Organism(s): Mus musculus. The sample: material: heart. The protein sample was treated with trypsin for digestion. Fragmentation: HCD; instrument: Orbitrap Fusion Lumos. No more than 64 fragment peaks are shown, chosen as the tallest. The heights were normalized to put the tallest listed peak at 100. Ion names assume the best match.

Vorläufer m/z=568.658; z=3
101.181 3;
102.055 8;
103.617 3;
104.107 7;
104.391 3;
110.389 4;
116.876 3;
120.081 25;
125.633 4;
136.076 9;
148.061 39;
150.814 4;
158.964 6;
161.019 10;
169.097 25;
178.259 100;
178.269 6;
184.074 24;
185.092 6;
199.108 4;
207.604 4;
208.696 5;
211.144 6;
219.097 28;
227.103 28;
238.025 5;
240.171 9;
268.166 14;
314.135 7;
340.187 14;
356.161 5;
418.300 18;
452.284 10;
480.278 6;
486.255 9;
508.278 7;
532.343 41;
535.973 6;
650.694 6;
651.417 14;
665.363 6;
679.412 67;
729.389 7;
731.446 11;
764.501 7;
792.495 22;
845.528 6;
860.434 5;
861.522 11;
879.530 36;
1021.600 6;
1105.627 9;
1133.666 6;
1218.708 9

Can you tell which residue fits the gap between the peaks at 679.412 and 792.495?
Delta = 113.083; match: leucine or isoleucine (L/I) (residue mass 113.084).

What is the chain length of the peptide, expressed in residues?
13 amino acid residues.

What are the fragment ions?
- y1 +E, 148.061
- y2 +A, 219.097
- y5 +PAV, 486.255
- b1 +(+304.21)-L, 418.300
- b2 +N, 532.343
- b3 +F, 679.412
- b4 +L, 792.495
- b5 +S, 879.530
- b7 +PE, 1105.627
- b8 +L, 1218.708
- b5-H2O, 861.522
- a3, 651.417
- a4, 764.501
- internal PA, 169.097
- internal SP, 185.092
- internal PE-CO, 199.108
- internal LP, 211.144
- internal PE, 227.103
- internal PAV, 268.166
- internal SPE, 314.135
- internal PEL, 340.187
- internal PELPA, 508.278
- E immonium, 102.055
- F immonium, 120.081

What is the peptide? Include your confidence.
1. (+304.21)-LNFLSPELPAVAE [almost certain]

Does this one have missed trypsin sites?
Missed sites: 0.